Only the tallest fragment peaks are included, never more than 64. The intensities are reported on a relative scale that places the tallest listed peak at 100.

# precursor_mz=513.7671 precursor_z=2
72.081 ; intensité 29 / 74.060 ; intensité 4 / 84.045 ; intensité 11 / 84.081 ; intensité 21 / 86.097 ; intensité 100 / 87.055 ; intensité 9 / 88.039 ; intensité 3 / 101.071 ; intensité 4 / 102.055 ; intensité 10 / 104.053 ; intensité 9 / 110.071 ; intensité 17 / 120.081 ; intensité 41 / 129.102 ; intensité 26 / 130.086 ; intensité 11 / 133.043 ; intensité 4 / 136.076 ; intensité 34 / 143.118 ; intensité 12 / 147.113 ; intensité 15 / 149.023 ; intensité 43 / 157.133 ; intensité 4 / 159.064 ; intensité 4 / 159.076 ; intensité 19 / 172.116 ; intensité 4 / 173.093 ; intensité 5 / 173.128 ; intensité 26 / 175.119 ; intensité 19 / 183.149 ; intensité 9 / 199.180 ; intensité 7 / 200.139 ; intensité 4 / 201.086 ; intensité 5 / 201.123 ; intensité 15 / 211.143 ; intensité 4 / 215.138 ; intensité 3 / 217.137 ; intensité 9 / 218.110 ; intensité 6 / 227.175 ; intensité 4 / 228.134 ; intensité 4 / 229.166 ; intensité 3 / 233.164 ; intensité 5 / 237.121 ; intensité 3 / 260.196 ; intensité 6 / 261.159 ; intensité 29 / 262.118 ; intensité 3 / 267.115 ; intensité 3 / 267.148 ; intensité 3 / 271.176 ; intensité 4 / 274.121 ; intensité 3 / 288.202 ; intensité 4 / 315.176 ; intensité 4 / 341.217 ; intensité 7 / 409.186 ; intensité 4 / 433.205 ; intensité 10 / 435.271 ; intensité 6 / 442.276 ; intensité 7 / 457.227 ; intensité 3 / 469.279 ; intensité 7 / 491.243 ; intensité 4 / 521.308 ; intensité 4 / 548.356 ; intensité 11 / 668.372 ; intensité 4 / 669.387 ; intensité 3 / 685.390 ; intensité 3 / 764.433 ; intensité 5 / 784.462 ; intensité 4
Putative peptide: SAAEFFNIK
Chance of being right: 0.99
Other contenders: none in contention
Chemical formula: C48H71N11O14
Calculated mass: 1025.5182 Da
Precursor error: +1.4 ppm
Share of listed intensity explained: 44%
Cleavages seen: 5 of 8
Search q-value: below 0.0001
Protein: Signal peptidase complex subunit 2 (A0A3Q0KDE8)
Protein's organism: Schistosoma mansoni
Precursor neutral mass: 1025.520 Da
Peak annotations: 84.045 Imm-E-H2O; 84.081 Imm-K-NH3; 86.097 Imm-L/I; 87.055 Imm-N; 102.055 Imm-E; 120.081 Imm-F; 129.102 y1-H2O+; 130.086 y1-NH3+; 147.113 y1+; 159.076 b2+; 260.196 y2+; 261.159 y4++; 409.186 internal FFN; 521.308 y4+; 668.372 y5+

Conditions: Organism(s): Schistosoma mansoni. Conditions of this sample: material: male head; time: adult, 45 days after mouse infection; sex: male. Proteolytic enzyme: trypsin.